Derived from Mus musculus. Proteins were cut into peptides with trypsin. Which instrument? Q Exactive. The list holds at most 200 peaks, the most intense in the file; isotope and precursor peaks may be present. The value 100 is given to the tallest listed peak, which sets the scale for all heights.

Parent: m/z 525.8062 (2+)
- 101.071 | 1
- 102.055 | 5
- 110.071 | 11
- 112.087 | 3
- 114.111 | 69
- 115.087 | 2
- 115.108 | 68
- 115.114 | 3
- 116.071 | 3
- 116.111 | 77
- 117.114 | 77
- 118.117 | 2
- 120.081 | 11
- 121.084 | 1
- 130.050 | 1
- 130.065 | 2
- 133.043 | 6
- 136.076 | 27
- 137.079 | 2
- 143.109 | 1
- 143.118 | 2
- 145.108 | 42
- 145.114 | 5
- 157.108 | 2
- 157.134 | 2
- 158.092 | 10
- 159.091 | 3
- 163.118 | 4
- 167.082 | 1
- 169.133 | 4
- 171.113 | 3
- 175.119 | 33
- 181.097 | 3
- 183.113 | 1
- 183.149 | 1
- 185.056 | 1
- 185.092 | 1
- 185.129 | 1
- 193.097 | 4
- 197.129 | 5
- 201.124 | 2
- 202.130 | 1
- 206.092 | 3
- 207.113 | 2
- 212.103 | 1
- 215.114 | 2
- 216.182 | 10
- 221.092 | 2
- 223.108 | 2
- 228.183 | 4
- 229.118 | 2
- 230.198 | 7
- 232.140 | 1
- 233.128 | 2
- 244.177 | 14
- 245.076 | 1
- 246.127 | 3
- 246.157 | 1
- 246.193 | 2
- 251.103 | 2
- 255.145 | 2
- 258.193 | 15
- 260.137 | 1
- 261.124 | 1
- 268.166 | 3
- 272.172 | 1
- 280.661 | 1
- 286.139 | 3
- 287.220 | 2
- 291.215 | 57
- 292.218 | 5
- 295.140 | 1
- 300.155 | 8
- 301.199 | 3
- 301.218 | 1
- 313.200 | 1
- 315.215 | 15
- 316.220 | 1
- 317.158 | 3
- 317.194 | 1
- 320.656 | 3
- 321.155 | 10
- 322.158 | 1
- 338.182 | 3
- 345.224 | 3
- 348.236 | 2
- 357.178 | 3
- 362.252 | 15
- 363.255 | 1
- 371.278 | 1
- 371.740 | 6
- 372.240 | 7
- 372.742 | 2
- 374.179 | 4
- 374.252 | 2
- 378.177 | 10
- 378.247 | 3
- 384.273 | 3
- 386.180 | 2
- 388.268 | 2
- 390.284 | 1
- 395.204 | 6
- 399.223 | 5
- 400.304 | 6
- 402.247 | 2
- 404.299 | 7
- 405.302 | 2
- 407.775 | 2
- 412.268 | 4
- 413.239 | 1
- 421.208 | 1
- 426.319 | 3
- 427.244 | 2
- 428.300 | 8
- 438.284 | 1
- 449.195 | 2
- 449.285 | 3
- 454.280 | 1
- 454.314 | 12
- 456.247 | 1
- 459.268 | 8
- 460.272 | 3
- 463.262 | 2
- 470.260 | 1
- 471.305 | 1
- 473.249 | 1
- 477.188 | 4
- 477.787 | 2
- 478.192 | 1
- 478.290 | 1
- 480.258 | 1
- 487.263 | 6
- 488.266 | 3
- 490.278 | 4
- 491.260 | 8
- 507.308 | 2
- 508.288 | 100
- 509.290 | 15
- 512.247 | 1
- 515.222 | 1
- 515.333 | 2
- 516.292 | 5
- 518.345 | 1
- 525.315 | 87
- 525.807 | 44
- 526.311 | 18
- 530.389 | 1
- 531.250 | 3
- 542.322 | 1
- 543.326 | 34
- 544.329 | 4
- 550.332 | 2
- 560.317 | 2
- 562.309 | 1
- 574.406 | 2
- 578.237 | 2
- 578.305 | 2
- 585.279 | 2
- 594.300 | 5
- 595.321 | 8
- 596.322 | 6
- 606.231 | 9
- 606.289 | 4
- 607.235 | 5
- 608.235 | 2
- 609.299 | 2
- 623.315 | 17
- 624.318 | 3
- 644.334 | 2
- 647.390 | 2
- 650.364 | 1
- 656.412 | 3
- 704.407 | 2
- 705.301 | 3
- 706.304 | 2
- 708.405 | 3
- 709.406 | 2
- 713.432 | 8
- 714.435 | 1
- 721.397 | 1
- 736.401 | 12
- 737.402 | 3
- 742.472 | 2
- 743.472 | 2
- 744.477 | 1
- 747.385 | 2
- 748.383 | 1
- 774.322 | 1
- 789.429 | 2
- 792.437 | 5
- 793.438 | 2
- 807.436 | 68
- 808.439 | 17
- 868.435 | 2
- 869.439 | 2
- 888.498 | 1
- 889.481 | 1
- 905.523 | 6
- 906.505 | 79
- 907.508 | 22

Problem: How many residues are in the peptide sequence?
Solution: It has 8 residues.

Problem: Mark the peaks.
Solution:
mz,ion
175.119,y1 +R
338.182,y2 +Y
395.204,y3 +G
508.288,y4 +L
623.315,y5 +D
736.401,y6 +I
807.436,y7 +A
244.177,b1 +[iTRAQ4plex]-V
315.215,b2 +A
428.300,b3 +I
543.326,b4 +D
656.412,b5 +L
713.432,b6 +G
157.108,y1-H2O
158.092,y1-NH3
321.155,y2-NH3
378.177,y3-NH3
490.278,y4-H2O
491.260,y4-NH3
606.289,y5-NH3
789.429,y7-H2O
216.182,a1
287.220,a2
400.304,a3
515.333,a4
525.807,precursor++
143.118,int. LG-CO
157.134,int. AI-CO
171.113,int. LG
185.129,int. AI
193.097,int. GY-CO
201.124,int. ID-CO
221.092,int. GY
229.118,int. ID
286.139,int. DLG
300.155,int. AID
399.223,int. IDLG
413.239,int. AIDL
112.087,imm(R-NH3)
136.076,imm(Y)
145.108,tag ion
114.111,tag reporter
115.108,tag reporter
115.114,tag reporter
116.111,tag reporter
117.114,tag reporter
118.117,tag reporter M+1
137.079,imm(Y) M+1
316.220,b2 M+1
322.158,y2-NH3 M+1
509.290,y4 M+1
526.311,precursor++ M+1
544.329,b4 M+1
624.318,y5 M+1
714.435,b6 M+1
737.402,y6 M+1
808.439,y7 M+1

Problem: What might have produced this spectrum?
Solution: [iTRAQ4plex]-VAIDLGYR (high)

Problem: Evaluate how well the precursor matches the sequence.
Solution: That is an error of -1.2 ppm, since the calculated m/z is 525.8068.

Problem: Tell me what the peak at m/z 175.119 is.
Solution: m/z 175.119 is y1: the last residue (R), charge 1+.

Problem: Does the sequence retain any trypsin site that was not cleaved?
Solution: Missed cleavages: none.